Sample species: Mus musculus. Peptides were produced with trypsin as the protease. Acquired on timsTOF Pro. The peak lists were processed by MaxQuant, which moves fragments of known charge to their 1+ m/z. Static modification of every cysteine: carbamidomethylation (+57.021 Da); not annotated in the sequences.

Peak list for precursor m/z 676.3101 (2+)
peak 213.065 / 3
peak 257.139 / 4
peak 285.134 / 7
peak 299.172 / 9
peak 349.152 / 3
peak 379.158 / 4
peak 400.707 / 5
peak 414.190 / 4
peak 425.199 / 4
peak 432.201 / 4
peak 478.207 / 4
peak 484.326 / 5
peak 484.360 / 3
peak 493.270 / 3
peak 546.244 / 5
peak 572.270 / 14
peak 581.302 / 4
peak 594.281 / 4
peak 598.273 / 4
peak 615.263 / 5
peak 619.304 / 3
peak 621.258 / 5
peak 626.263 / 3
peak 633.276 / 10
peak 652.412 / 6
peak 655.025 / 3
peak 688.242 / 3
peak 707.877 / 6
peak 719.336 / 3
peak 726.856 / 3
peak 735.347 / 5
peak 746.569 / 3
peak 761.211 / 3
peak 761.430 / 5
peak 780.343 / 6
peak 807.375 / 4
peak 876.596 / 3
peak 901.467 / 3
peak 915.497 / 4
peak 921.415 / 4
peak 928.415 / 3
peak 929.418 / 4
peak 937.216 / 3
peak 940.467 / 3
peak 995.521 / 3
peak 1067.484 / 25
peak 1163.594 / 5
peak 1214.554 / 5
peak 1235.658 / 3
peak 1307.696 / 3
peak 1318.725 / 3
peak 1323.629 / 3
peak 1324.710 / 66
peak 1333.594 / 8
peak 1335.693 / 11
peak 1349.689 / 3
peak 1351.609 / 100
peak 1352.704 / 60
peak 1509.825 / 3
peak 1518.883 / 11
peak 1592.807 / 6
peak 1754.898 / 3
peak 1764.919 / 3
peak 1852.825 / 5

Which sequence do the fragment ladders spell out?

Since the precursor at m/z 676.3101 has charge 2+, its neutral mass is 1350.606 Da.

With water plus a proton (19.018) as the starting point, the y ladder from the C-terminus reads:
y? 425.199: +406.181 = an unassigned stretch
y? 572.270: +147.071 = F
y? 719.336: +147.066 = F
y? 1067.484: +348.148 = an unassigned stretch
y? 1214.554: +147.070 = F
Spacing between the final y ion and MH+: 137.06 = H

b series, N-terminal residue first, counted from a proton (1.007):
b2 285.134: +284.127 = maybe F + H; order not shown
b3 432.201: +147.067 = F
b4 546.244: +114.043 = N
b5 633.276: +87.032 = S
b6 780.343: +147.067 = F

Reading, N- to C-terminus: HFFNSFF[406.181 Da] (unresolved stretches are given as masses).

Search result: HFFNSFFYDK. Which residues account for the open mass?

The gap of 406.181 is YDK, calculated 406.185.
The peptide's calculated mass is 1350.603 Da.

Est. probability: 0.99
Annotated peaks:
- 257.139: a2
- 285.134: b2
- 414.190: b3-H2O
- 425.199: y3
- 432.201: b3
- 546.244: b4
- 572.270: y4
- 615.263: b5-H2O
- 633.276: b5
- 719.336: y5
- 780.343: b6
- 1067.484: y8
- 1214.554: y9
- 1351.609: p